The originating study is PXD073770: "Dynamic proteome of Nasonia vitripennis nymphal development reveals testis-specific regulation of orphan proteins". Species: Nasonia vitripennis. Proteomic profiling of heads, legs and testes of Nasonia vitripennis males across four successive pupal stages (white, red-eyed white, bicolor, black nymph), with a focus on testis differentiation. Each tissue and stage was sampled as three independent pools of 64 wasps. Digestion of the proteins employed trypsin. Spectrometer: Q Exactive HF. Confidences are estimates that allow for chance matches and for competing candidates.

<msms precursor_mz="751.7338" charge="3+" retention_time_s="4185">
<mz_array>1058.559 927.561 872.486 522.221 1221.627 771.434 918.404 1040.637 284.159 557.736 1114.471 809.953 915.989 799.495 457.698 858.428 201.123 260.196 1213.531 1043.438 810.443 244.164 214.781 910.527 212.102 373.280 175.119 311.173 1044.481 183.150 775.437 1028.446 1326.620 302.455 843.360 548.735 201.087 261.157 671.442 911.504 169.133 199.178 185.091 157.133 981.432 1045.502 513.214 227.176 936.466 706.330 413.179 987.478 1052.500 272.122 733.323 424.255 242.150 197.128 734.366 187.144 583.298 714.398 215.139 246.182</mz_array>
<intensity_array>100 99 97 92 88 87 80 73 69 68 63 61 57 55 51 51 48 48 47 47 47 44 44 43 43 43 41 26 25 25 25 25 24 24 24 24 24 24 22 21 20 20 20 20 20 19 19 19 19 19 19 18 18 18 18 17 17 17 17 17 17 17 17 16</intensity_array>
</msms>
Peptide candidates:
1) QQRDEADAEAVLQQNALLLK: 99%
Modified residues: none
Calculated mass: 2252.1761 Da
Backbone bonds with an ion: 10 of 19
Residues whose order the peaks leave open: Q1-D7, N15-L17, L19-K20
Identified fragments: y(3)++ 187.144, y(2)+ 260.196, internal AEA 272.122, y(3)+ 373.280, b(7)-H2O++ 413.179, b(8)++ 457.698, b(9)-H2O++ 513.214, b(9)++ 522.221, b(10)-H2O++ 548.735, b(10)++ 557.736, y(6)+ 671.442, y(7)+ 799.495, b(7)+ 843.360, y(8)-NH3+ 910.527, y(8)+ 927.561, y(9)+ 1040.637, b(9)+ 1043.438, b(10)+ 1114.471, b(11)+ 1213.531, b(12)+ 1326.620